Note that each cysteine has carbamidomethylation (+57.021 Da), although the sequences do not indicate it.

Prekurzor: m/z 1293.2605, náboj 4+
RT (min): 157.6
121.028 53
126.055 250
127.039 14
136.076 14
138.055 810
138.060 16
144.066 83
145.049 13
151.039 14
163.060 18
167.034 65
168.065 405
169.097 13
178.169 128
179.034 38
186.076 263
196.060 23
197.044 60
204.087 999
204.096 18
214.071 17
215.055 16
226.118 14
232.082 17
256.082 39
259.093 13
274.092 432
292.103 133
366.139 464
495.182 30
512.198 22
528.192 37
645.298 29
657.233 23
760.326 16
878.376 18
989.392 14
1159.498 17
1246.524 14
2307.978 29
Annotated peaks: no assignments
Sequence: no confident match
Neutral mass: 5169.013 Da

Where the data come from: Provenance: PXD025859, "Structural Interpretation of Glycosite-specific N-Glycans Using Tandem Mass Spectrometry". Experimental condition: organism: Mus musculus; material: brain; treatment: untreated; extract: C18 desalting, MAX then HILIC glycopeptide enrichment. Proteolysis: trypsin. MS instrument: Orbitrap Fusion Lumos | fragmentation: HCD.